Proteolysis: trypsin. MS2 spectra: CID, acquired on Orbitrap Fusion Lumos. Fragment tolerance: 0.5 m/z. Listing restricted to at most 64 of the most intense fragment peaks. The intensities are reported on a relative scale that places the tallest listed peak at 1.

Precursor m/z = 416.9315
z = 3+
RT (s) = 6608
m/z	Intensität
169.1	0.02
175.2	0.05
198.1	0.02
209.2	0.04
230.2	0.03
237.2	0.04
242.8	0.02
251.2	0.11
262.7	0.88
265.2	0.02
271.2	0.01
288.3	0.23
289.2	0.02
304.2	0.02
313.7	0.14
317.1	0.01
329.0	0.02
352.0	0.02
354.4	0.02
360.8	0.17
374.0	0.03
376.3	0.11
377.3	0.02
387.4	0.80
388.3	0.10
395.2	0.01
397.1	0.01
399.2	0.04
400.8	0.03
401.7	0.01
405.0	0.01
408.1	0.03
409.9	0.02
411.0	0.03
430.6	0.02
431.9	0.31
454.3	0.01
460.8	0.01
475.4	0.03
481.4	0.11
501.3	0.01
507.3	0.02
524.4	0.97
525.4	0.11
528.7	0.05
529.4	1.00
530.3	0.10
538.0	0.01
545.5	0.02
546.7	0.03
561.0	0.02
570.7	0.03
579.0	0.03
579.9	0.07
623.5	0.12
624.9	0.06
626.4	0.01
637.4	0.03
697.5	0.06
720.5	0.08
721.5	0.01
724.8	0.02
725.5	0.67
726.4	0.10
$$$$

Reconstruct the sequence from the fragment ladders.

From precursor m/z 416.9315 and charge 3+, the neutral mass comes to 1247.773 Da.

y series | from C-terminus | start H2O + H+ (19.018):
y1 175.2: +156.2 = R
y2 288.3: +113.1 = L/I
y3 387.4: +99.1 = V
y4 524.4: +137.0 = H
y5 623.5: +99.1 = V
y6 720.5: +97.0 = P
Mass difference, last y ion to MH+: 528.3 = possibly L/I + W, after taking off the terminal +229.16

b ladder as read from the N-terminus, with a proton (1.007) as the base:
b2 529.4: +528.4 = possibly L/I + W, after taking off the terminal +229.16
b4 725.5: +196.1 = possibly P + V

Reading, N- to C-terminus: <gap 528.4>PVHVLR (unresolved stretches are given as masses). L stands for leucine or isoleucine, which have the same mass.

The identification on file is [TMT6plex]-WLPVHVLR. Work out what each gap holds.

- [TMT6plex]-WL: calculated 528.326, observed 528.4
Total: 1247.771 Da calculated, 1247.773 Da from the precursor.

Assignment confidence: 99%
Peak assignments: 175.2 y1; 262.7 y4++; 288.3 y2; 313.7 b3++; 360.8 y6++; 387.4 y3; 431.9 b5++; 481.4 b6++; 524.4 y4; 525.4 y4 13C; 529.4 b2; 530.3 b2 13C; 623.5 y5; 720.5 y6; 721.5 y6 13C; 725.5 b4; 726.4 b4 13C